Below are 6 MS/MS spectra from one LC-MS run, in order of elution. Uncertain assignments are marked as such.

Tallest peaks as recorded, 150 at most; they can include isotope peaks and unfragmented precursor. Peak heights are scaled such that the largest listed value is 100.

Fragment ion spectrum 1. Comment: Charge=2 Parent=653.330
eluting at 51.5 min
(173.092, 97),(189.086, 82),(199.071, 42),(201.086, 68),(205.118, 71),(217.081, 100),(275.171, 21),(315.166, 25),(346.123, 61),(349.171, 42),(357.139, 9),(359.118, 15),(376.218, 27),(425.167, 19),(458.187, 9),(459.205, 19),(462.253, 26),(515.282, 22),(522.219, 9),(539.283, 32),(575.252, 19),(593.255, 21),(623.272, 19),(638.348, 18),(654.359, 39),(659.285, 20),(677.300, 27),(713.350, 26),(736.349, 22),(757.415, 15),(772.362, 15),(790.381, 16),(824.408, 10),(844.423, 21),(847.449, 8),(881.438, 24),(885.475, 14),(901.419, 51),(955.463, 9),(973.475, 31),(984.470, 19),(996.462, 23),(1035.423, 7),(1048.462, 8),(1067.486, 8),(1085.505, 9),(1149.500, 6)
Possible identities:
1. SEELKGSLEQSV (0.80)
What each peak is:
mz,ion
217.081,b2
189.086,a2
205.118,y2
346.123,b3
199.071,b2-18
973.475,b9
713.350,b7-18
315.166,y3-18
459.205,b4
955.463,b9-18
847.449,y8

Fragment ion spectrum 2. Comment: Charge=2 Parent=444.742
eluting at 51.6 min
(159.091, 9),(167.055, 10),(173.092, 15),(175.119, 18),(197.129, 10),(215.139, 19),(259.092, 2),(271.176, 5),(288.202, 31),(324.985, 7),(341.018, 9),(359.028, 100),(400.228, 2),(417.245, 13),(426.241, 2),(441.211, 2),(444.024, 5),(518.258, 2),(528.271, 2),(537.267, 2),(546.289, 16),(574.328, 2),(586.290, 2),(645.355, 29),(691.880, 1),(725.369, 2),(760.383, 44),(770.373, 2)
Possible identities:
1. KDVEELR (0.99)
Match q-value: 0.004
What each peak is:
mz,ion
760.383,y6
288.202,y2
645.355,y5
175.119,y1
546.289,y4
417.245,y3
271.176,y2-17
259.092,int. EE
528.271,y4-18

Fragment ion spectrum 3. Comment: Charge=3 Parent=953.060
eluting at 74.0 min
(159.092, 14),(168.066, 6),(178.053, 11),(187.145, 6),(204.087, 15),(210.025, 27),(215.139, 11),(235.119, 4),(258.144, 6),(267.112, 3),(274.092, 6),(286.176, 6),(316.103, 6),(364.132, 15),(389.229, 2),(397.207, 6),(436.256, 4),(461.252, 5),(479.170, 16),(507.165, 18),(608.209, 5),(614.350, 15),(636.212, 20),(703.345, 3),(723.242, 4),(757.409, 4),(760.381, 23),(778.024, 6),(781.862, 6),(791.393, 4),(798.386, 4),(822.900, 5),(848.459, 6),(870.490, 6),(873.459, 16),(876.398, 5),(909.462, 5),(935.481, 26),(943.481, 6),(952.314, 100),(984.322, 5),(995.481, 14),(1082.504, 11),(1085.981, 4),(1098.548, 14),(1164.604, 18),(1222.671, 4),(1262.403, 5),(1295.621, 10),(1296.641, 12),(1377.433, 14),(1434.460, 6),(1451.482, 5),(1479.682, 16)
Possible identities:
1. C(pyrocam)EPHESTC(cam)YDDGKMYQIGNQWQK (0.70)
What each peak is:
mz,ion
760.381,y6
636.212,b5
507.165,b4
873.459,y7
479.170,a4
1377.433,b11
159.092,imm. W
1295.621,y10
1434.460,b12
258.144,y2-17
461.252,y3
984.322,b8
1262.403,b10
723.242,b6
798.386,y13^2+
703.345,y5

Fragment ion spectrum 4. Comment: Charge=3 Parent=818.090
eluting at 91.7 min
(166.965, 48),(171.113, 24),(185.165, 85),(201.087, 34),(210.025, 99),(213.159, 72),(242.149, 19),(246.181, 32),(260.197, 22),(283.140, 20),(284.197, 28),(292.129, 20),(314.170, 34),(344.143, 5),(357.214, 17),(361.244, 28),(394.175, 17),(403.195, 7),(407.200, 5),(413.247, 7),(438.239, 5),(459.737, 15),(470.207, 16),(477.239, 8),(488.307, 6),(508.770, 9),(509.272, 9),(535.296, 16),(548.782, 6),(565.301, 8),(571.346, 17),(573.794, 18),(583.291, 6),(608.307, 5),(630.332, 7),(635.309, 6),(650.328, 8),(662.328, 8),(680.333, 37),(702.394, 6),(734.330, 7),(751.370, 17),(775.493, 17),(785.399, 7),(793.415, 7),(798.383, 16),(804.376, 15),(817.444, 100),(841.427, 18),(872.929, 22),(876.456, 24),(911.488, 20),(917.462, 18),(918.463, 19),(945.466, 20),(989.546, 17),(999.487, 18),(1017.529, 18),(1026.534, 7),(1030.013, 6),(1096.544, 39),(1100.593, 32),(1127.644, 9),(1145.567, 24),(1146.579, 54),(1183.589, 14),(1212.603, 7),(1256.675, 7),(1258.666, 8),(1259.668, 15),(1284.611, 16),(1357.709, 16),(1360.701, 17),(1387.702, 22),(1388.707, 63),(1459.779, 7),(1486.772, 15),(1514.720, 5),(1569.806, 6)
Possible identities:
1. LVAELYQM(ox)ETENTHSLTLTLK at M+2 (0.99)
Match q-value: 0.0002
What each peak is:
mz,ion
185.165,a2
213.159,b2
314.170,int. AEL
284.197,b3
361.244,y3
260.197,y2
872.929,y15-17^2+
775.493,y7
1486.772,y13
1127.644,y10
1256.675,y11
1569.806,y14-64

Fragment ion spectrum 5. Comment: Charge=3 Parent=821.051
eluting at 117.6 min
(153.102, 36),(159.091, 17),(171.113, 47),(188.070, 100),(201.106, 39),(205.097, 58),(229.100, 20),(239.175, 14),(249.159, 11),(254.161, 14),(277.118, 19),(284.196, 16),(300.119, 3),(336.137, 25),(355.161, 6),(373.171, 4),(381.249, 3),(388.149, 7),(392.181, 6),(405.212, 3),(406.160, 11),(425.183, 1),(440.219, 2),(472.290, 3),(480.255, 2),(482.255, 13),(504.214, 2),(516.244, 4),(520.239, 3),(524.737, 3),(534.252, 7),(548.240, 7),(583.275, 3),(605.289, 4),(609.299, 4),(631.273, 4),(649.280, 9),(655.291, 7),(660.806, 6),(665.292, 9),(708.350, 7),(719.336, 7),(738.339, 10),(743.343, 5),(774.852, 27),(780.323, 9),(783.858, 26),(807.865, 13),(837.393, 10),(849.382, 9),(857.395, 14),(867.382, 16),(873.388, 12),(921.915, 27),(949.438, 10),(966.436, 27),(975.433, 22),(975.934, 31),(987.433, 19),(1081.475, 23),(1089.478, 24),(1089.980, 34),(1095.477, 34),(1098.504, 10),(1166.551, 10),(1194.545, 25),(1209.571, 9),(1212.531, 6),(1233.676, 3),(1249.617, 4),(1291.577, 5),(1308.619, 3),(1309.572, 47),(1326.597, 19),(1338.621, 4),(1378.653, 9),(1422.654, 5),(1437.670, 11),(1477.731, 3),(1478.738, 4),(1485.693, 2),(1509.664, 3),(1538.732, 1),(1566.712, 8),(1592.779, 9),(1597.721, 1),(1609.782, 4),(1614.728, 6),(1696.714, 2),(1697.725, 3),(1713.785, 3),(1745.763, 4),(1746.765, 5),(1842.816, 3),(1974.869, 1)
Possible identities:
1. GLLPMPRPEEEEVDKEFEMW (0.99)
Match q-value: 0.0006
What each peak is:
mz,ion
205.097,y1
171.113,b2
153.102,b2-18
1089.980,y17^2+ M+1
975.934,y15^2+ M+1
966.436,y15-18^2+
336.137,y2
1089.478,y17^2+
975.433,y15^2+
159.091,imm. W
284.196,b3
482.255,int. PMPR
406.160,int. EFE
738.339,int. PRPEEE
1378.653,b12
708.350,int. PMPRPE
534.252,int. KEFE
388.149,int. EFE-18
1212.531,y9
355.161,int. DKE-18
1478.738,b13 M+1
373.171,int. DKE
1249.617,b11
609.299,int. PRPEE
1477.731,b13
520.239,int. DKEF
381.249,b4
405.212,int. KEF
1697.725,y13 M+1
480.255,int. PRPE
1696.714,y13

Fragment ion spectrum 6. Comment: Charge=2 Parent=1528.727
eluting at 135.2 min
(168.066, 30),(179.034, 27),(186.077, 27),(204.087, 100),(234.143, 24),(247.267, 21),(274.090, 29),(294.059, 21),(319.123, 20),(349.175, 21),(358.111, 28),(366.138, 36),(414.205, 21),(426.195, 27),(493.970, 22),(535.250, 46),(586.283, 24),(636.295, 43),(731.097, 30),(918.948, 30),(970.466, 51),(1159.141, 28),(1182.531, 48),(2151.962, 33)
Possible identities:
1. GASLDFISLPDSKNEWISIC(cam)WTWDSK at M+1 (0.90)
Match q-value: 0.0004
What each peak is:
mz,ion
970.466,y15^2+
1182.531,y9
535.250,y4
636.295,y5
2151.962,y17
426.195,b5-18
234.143,y2
349.175,y3

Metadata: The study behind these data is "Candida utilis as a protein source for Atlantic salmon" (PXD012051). The sample under study is from Salmo salar. Sample details: material: blood plasma. The proteins underwent trypsin digestion. Spectra from Q Exactive.